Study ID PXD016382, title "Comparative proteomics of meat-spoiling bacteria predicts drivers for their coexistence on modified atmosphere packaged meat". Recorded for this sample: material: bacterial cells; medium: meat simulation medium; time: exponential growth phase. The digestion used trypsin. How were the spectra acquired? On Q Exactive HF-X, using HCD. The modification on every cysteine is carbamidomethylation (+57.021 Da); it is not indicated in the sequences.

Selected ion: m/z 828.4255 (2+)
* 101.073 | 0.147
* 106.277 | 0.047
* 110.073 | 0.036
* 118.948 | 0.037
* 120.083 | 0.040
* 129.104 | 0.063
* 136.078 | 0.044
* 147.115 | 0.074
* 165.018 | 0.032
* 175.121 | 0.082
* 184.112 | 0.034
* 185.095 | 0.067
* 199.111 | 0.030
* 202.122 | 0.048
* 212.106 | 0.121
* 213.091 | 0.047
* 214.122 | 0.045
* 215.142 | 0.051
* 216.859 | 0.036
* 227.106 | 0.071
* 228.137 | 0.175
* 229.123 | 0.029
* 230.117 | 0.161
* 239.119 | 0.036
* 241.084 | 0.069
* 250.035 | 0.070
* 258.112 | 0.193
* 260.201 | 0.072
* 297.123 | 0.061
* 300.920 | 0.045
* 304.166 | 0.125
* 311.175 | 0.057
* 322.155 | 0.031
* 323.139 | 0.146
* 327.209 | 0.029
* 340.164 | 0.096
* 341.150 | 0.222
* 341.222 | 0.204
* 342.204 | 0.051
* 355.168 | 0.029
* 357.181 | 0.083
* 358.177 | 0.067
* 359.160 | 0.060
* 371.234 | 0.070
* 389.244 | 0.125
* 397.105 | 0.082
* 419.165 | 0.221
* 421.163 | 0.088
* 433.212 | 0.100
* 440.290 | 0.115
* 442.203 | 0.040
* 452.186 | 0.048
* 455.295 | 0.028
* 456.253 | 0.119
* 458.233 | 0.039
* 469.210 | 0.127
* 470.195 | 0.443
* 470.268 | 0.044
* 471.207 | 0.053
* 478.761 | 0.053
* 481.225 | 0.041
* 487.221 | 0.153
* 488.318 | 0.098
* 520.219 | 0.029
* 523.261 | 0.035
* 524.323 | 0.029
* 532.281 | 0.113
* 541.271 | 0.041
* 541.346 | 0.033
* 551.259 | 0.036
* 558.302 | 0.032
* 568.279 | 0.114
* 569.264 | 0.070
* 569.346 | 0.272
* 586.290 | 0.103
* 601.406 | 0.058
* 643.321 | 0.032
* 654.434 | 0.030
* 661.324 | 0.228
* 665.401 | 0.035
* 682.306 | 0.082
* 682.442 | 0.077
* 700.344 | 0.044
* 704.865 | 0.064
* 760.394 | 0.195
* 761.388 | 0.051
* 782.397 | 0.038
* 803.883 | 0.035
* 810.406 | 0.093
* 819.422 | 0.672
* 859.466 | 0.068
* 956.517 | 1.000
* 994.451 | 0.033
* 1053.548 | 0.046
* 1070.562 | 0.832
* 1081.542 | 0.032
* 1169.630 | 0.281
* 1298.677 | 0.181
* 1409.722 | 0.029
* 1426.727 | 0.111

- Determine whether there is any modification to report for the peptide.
  No, none to report.

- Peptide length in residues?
  The peptide is 14 residues long.

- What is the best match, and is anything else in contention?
  #1 QTQEVNPVVEVEER [firm]

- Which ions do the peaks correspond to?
  a1 101.073 | y1 175.121 | a2 202.122 | b2-H2O 212.106 | b2-NH3 213.091 | int. VN 214.122 | int. EV 229.123 | b2 230.117 | int. QE 258.112 | y2 304.166 | int. VNP 311.175 | b3-H2O 340.164 | b3-NH3 341.150 | int. QEV 357.181 | b3 358.177 | int. TQE 359.160 | y3 433.212 | int. TQEV 458.233 | b4-H2O 469.210 | b4-NH3 470.195 | y8 2+ 478.761 | b4 487.221 | y4 532.281 | b5-H2O 568.279 | b5-NH3 569.264 | b5 586.290 | y5 661.324 | y12-H2O 2+ 704.865 | y6 760.394 | prec-H2O 2+ 819.422 | y7 859.466 | y8 956.517 | y9 1070.562 | y10 1169.630 | y11 1298.677 | y12-NH3 1409.722 | y12 1426.727

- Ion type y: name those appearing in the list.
  y1, y2, y3, y4, y5, y6, y7, y8, y9, y10, y11 and y12.

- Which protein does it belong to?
  RNA-binding protein KhpB (jag, A0AAW9K8E4, Carnobacterium maltaromaticum), residues 78 to 91.